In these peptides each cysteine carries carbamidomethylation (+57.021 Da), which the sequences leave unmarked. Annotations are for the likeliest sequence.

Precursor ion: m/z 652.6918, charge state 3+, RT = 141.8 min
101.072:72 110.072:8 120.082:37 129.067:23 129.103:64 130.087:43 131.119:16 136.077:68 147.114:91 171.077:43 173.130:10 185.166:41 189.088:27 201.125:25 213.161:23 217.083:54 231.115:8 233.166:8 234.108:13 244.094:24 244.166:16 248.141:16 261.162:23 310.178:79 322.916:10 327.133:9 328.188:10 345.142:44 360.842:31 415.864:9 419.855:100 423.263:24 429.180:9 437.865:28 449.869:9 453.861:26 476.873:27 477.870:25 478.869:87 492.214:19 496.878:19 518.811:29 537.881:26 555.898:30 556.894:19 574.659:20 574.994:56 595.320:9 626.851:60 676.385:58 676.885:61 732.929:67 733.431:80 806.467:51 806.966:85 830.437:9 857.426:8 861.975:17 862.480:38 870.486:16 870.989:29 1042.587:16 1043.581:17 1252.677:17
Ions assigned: 147.114 is y1+, 310.178 is y2+, 423.263 is y3+, 518.811 is y9++, 1252.677 is y11+, 626.851 is y11++, 676.385 is y12++, 732.929 is y13++, 806.467 is y14++, 870.486 is y15++, 217.083 is b2+, 345.142 is b3+, 492.214 is b4+, 129.103 is y1-H2O+, 130.087 is y1-NH3+, 861.975 is y15-NH3++, 327.133 is b3-H2O+, 189.088 is a2+, 101.072 is immonium Q, 120.082 is immonium F, 136.077 is immonium Y, 676.885 is y12++ isotope, 733.431 is y13++ isotope, 806.966 is y14++ isotope, 870.989 is y15++ isotope
Interpretation: TDQFLVTDSGRTVILYK
Estimated confidence: almost certain, 99%
Close rivals: none close
Elemental formula: C88H142N22O28 | Precursor error: +8.8 ppm | Cleavages seen: 9 of 16 | Observed mass: 1955.054 Da

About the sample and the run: This sample is of Homo sapiens origin. Sample conditions: material: colorectal tissue, microdissected cells (FFPE); clinical group: adenoma. Protein cleavage by trypsin. MS2 fragmentation method: HCD.